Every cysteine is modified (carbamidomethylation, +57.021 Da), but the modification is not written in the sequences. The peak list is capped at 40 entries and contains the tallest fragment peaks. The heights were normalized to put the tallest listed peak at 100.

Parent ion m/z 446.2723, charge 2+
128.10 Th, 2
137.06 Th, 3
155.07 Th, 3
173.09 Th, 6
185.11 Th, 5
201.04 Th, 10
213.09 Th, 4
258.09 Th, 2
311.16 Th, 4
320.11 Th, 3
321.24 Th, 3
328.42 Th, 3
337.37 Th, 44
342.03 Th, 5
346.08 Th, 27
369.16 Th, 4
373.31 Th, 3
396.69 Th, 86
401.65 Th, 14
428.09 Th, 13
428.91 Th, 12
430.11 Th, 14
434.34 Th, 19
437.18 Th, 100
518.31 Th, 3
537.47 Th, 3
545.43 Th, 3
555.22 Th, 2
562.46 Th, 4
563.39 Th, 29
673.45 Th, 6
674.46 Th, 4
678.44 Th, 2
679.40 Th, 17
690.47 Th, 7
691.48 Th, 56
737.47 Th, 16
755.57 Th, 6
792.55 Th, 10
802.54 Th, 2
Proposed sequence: VTQELR(+10)K(+8)
Match probability: 99%
Formula: C25[13C]12H68N6[15N]6O12
Matched intensity: 76%
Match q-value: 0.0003
Matched peaks:
| m/z | ion |
|---|---|
| 437.18 | p-18^2+ |
| 396.69 | y6^2+ |
| 691.48 | y5 |
| 337.37 | y5-18^2+ |
| 563.39 | y4 |
| 346.08 | y5^2+ |
| 434.34 | y3 |
| 737.47 | b6 |
| 201.04 | b2 |
| 792.55 | y6 |
| 173.09 | a2 |
| 673.45 | y5-18 |
| 311.16 | b3-18 |
| 321.24 | y2 |
| 545.43 | y4-18 |
| 137.06 | y1-18 |
| 155.07 | y1 |

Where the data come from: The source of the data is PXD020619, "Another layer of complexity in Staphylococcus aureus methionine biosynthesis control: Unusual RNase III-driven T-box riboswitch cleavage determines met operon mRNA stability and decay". The sample comes from Staphylococcus aureus subsp. aureus str. Newman. Recorded for this sample: strain: Newman; material: cells; medium: chemically defined medium without methionine; treatment: methionine addition after methionine deprivation; dose: 10 mM methionine. Proteolytic enzyme: trypsin. Fragments were measured at unit resolution, so match them within 0.5 m/z.